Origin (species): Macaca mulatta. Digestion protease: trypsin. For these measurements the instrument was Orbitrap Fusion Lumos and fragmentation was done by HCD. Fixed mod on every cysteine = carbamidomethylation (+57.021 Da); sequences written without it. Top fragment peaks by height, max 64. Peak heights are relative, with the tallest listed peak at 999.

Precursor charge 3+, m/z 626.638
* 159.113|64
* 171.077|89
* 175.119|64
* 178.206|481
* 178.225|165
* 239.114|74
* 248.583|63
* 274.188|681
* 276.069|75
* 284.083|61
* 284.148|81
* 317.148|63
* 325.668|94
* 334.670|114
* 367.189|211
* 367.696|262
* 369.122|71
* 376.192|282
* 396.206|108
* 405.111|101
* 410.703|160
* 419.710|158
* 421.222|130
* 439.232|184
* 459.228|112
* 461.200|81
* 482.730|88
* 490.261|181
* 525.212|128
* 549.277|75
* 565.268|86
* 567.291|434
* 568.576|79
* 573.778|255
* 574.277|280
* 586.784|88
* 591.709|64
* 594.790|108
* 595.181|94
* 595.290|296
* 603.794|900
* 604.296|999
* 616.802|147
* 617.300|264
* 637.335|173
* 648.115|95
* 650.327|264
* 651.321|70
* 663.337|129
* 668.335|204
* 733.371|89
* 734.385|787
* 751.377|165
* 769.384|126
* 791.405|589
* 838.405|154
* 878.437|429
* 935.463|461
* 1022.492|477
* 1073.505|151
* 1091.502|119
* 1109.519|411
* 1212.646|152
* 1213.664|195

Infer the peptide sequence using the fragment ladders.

In neutral form, the 3+ precursor at m/z 626.638 has a mass of 1876.892 Da.

y ions read from the C-terminal end; the starting point is water plus a proton (19.018):
y1 175.119: +156.101 = R
y2 274.188: +99.069 = V
y4 490.261: +216.073 = perhaps D + T, or E + S (order unknown)
y5 637.335: +147.074 = F
y6 734.385: +97.050 = P
y7 791.405: +57.020 = G
y8 878.437: +87.032 = S
y9 935.463: +57.026 = G
y10 1022.492: +87.029 = S
y11 1109.519: +87.027 = S
Last y ion to whole peptide (MH+): 768.38 = a gap, not read here

Series: b; read from: N-terminus; start: a proton (1.007):
b2 239.114: +238.107 = perhaps H + T (order unknown)
b4 439.232: +200.118 = perhaps L/I + S, or T + V (order unknown)
b5 567.291: +128.059 = Q
b6 668.335: +101.044 = T
b7 769.384: +101.049 = T

Sequence with mass gaps: [gap 238.107][gap 200.118]QTTSSGSGPF[gap 216.073]VR.

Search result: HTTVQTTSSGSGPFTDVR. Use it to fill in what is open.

Gap 238.107 -> HT (238.107)
Gap 200.118 -> TV (200.116)
Gap 216.073 -> TD (216.075)
The whole peptide comes to 1876.892 Da, against 1876.892 measured.

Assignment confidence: near certain, 99%
Peak labels: y1 = 175.12, b2 = 239.11, y2 = 274.19, b5++ = 284.15, b6-H2O++ = 325.67, b6++ = 334.67, y6++ = 367.70, b7-H2O++ = 376.19, y7++ = 396.21, b8-H2O++ = 419.71, b4-H2O = 421.22, b4 = 439.23, y9-H2O++ = 459.23, PFTD internal = 461.20, y4 = 490.26, b5-H2O = 549.28, b5 = 567.29, y5 = 637.34, b6-H2O = 650.33, b6 = 668.34, y6 = 734.39, b7-H2O = 751.38, b7 = 769.38, y7 = 791.41, b8-H2O = 838.41, y8 = 878.44, y9 = 935.46, y10 = 1022.49, y11 = 1109.52